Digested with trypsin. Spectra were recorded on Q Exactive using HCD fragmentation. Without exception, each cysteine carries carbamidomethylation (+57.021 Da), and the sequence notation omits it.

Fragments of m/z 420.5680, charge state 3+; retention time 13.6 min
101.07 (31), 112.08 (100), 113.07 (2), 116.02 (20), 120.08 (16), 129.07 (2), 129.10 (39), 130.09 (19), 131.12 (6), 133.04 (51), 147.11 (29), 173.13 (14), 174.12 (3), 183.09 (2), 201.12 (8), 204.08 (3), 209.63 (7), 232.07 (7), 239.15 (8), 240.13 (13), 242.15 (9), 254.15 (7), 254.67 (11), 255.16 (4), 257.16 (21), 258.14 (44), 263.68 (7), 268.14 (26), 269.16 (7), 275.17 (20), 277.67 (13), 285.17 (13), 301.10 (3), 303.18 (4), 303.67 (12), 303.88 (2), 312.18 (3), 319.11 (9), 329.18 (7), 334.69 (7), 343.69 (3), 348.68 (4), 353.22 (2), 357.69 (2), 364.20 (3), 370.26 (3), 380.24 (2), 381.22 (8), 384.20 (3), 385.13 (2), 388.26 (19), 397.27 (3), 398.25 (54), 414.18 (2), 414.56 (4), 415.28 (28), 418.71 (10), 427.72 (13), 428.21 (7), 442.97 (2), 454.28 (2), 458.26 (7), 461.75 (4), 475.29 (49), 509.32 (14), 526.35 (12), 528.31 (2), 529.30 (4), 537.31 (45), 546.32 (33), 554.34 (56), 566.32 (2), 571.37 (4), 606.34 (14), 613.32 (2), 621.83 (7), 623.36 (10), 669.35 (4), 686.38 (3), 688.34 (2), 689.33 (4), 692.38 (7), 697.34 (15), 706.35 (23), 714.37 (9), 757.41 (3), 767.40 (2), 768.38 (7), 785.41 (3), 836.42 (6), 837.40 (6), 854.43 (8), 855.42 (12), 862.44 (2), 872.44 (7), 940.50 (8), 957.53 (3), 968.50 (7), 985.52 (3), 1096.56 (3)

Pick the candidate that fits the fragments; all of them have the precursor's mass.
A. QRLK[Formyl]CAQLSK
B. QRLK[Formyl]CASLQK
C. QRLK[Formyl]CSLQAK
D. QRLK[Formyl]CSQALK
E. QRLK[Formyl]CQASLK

B fits best. In terms of matched b and y ions, the counts are 13 for A, 17 for B, 11 for C, 11 for D and 12 for E.

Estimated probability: 90%
Peak assignments: a1+ at 101.07; y1-H2O+ at 129.10; y1-NH3+ at 130.09; C(cam) immonium at 133.04; y1+ at 147.11; int(SL-CO) at 173.13; int(SL) at 201.12; int(CA-CO) at 204.08; int(CA) at 232.07; int(LQ) at 242.15; y2-H2O+ at 257.16; y2-NH3+ at 258.14; b2-NH3+ at 268.14; b4-NH3++ at 269.16; y2+ at 275.17; b4++ at 277.67; b2+ at 285.17; int(CAS-H2O) at 301.10; int(CAS) at 319.11; int(SLQ) at 329.18; b5-H2O++ at 348.68; b5++ at 357.69; a3+ at 370.26; b3-H2O+ at 380.24; b3-NH3+ at 381.22; b6-H2O++ at 384.20; y3+ at 388.26; b3+ at 398.25; precursor-H2O+++ at 414.56; b7-H2O++ at 427.72; b7-NH3++ at 428.21; y4-NH3+ at 458.26; y4+ at 475.29; a4+ at 526.35; y5-H2O+ at 528.31; y5-NH3+ at 529.30; b4-NH3+ at 537.31; y5+ at 546.32; b4+ at 554.34; y9++ at 566.32; a5+ at 686.38; y6-H2O+ at 688.34; y6-NH3+ at 689.33; b5-NH3+ at 697.34; y6+ at 706.35; b5+ at 714.37; a6+ at 757.41; b6-H2O+ at 767.40; b6-NH3+ at 768.38; b6+ at 785.41; b7-H2O+ at 854.43; b7-NH3+ at 855.42; y7+ at 862.44; b7+ at 872.44; a8+ at 957.53; b8-NH3+ at 968.50; b8+ at 985.52; b9-NH3+ at 1096.56